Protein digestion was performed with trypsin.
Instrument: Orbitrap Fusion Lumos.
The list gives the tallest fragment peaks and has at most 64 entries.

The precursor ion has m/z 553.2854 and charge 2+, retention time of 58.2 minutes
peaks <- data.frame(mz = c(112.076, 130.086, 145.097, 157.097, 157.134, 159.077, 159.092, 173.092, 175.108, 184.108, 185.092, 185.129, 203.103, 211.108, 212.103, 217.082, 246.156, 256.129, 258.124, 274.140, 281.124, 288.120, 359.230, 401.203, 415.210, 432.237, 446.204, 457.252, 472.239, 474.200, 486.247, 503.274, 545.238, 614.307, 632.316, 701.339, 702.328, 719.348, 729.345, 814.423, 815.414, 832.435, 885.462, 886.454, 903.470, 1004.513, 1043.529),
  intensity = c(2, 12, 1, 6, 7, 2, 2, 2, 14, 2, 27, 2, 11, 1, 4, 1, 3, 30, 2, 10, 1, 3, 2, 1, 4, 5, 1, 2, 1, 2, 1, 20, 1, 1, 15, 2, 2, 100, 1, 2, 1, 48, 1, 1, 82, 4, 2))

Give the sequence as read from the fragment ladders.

The neutral mass of the precursor (m/z 553.2854, 2+) is 1104.556 Da.

In the y series, reading runs from the C-terminus and begins at water plus a proton (19.018):
y2 246.156: +227.138 = a gap (could be A + R, or L/I + N, or Q + V, in either order)
y3 432.237: +186.081 = W
y4 503.274: +71.037 = A
y5 632.316: +129.042 = E
y6 719.348: +87.032 = S
y7 832.435: +113.087 = L/I
y8 903.470: +71.035 = A
y9 1004.513: +101.043 = T
From the final y ion to the whole peptide (MH+): 101.05 = T

b series, N-terminal residue first, counted from a proton (1.007):
b2 203.103: +202.096 = a gap (could be A + M, or T + T, in either order)
b3 274.140: +71.037 = A

These steps get as far as TTALSEAW<227.138>, leaving the gaps open. Read L as L or I.

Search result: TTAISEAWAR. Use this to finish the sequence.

AR accounts for the 227.138 gap (calc. 227.138).
Calculated mass 1104.556 Da; observed 1104.556 Da.

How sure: 0.99
Fragment ions:
mz,ion
145.10,int TA-CO
157.13,int AI-CO
159.09,immonium W
173.09,int TA
175.11,a2
185.09,b2-H2O
185.13,int AI
203.10,b2
217.08,int SE
246.16,y2
256.13,b3-H2O
258.12,int AW
274.14,b3
288.12,int SEA
401.20,int AISE
415.21,y3-NH3
432.24,y3
474.20,int SEAW
486.25,y4-NH3
503.27,y4
614.31,y5-H2O
632.32,y5
701.34,y6-H2O
702.33,y6-NH3
719.35,y6
814.42,y7-H2O
832.44,y7
885.46,y8-H2O
903.47,y8
1004.51,y9